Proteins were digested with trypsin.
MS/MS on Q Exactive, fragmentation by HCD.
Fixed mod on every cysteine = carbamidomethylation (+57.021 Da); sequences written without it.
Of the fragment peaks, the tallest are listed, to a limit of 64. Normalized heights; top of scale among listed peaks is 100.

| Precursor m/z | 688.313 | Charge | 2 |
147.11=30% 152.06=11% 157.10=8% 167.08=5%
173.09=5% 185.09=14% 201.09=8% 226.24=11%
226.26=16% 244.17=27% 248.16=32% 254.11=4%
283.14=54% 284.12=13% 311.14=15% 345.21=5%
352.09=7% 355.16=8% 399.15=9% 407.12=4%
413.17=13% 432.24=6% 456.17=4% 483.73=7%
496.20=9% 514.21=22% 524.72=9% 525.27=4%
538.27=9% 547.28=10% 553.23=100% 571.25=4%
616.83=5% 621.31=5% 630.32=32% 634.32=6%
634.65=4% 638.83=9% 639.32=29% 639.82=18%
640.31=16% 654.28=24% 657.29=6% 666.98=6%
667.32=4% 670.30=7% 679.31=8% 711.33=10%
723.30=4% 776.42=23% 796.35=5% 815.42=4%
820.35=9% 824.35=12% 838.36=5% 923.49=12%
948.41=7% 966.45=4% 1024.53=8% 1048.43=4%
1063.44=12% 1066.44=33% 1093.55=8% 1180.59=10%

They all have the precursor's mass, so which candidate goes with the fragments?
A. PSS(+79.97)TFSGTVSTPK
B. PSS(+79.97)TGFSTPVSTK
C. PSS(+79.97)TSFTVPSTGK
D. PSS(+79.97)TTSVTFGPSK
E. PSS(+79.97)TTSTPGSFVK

PSS(+79.97)TFSGTVSTPK, listed as A. Looking at matched b and y ions, we get 9 for A, 6 for B, 5 for C, 5 for D and 5 for E.

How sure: highly likely
Peak assignments: {"y1+": 147.11, "a2+": 157.10, "b2-H2O+": 167.08, "b2+": 185.09, "y2+": 244.17, "b3-H3PO4+": 254.11, "y3+": 345.21, "b3+": 352.09, "b4-H3PO4+": 355.16, "y4+": 432.24, "y11-H3PO4++": 547.28, "precursor-H3PO4++": 639.32, "precursor-H2O++": 679.31, "y8+": 776.42, "y9+": 923.49, "y10+": 1024.53, "y11-H3PO4+": 1093.55, "y12-H3PO4+": 1180.59}